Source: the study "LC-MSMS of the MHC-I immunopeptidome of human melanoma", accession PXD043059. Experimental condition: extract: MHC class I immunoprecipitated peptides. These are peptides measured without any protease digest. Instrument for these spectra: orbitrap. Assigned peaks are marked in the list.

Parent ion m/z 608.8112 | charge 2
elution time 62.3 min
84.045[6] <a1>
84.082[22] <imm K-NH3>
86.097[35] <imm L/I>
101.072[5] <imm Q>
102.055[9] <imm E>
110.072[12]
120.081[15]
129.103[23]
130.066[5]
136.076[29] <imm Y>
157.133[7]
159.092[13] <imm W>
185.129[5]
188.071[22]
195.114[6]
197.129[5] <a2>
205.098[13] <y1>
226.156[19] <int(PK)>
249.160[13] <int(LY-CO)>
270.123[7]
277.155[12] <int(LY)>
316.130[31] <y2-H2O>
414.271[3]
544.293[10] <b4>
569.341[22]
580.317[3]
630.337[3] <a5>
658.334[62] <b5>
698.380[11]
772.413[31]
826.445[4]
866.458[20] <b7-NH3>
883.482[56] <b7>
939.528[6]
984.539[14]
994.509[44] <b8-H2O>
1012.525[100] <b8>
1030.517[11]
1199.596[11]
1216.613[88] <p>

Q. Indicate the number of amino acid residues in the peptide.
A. Length: 9 residues.

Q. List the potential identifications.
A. (pyro)-QLYRNPKEW
Confidence: 99%
Could also be: none

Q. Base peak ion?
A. The peak at m/z 1012.525 is the ion b8, which here means the first 8 residues (QLYRNPKE), charge 1+.

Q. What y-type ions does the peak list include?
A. y1.

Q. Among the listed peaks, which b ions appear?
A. b4, b5, b7 and b8.